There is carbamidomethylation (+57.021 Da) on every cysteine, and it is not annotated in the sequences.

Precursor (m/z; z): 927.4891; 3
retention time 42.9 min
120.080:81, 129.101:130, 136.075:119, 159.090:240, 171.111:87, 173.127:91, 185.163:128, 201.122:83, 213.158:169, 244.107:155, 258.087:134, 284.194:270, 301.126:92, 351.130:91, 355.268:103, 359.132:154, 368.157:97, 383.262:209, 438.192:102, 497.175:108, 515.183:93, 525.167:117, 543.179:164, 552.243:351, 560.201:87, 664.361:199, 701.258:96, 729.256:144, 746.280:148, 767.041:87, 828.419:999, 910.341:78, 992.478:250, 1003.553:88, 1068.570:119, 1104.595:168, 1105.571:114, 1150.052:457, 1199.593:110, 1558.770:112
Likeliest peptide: LVAVVPCDITDKVRPLGEIDEDAQK
Confidence in the match: tentative
Peak annotations: {"129.101": "y1-H2O", "185.163": "a2", "213.158": "b2", "284.194": "b3", "355.268": "a4", "383.262": "b4", "1068.570": "b10", "1150.052": "y20^2", "1199.593": "y21^2"}

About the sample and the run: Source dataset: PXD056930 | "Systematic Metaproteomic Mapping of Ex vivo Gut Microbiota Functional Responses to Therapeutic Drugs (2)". Conditions of this sample: organism: human gut metagenome; material: feces (ex vivo cultured gut microbiota). For digestion, trypsin was used. The mass spectrometer used was Orbitrap Exploris 480, with HCD as the fragmentation method.